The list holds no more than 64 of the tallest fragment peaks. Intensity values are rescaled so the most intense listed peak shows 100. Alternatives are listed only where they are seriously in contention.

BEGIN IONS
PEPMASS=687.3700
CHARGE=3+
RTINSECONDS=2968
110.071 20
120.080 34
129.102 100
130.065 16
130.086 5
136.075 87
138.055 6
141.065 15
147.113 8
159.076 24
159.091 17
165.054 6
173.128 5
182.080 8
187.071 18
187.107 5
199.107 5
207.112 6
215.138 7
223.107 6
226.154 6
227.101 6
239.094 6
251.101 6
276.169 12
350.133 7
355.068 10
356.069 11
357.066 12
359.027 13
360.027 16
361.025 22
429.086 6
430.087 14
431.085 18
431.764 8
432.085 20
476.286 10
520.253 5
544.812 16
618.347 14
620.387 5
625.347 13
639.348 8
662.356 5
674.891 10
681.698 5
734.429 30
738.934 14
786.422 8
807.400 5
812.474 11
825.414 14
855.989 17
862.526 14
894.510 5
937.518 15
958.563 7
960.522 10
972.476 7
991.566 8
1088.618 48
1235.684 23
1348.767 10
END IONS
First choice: GEYSFKIFPEKNIRGFK 99%
Elemental formula: C98H146N24O25; Mass error: -0.4 ppm; Explained intensity: 66%; Cleavages seen: 12 of 16; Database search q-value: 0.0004; Source protein: Endoglin (ENG, P17813); Protein positions: 275-291; Measured neutral mass: 2059.088 Da
Annotated peaks: Imm-F 120.080; y1-H2O 129.102; y1-NH3 130.086; Imm-Y 136.075; y1 147.113; a2 159.076; b2 187.071; int PE-CO 199.107; int YS-CO 223.107; int PE 227.101; int YS 251.101; y2-H2O 276.169; b3 350.133; y7^2+ 431.764; int SFKI 476.286; y9^2+ 544.812; y10^2+ 618.347; y5 620.387; y15^3+ 625.347; y11^2+ 674.891; p-NH3^3+ 681.698; y6 734.429; y12^2+ 738.934; b7-H2O 807.400; y13^2+ 812.474; b7 825.414; y14^2+ 855.989; y7 862.526; y15^2+ 937.518; b8 972.476; y8 991.566; y9 1088.618; y10 1235.684; y11 1348.767

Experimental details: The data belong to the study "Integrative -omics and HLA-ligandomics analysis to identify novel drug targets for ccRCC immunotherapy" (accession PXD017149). Organism of origin: Homo sapiens. The sample: material: tumor tissue; clinical group: clear cell renal cell carcinoma; extract: HLA class II peptides (Tü39 and L243 immunoprecipitation). No protease was added before measurement. Which instrument and fragmentation? LTQ Orbitrap and HCD.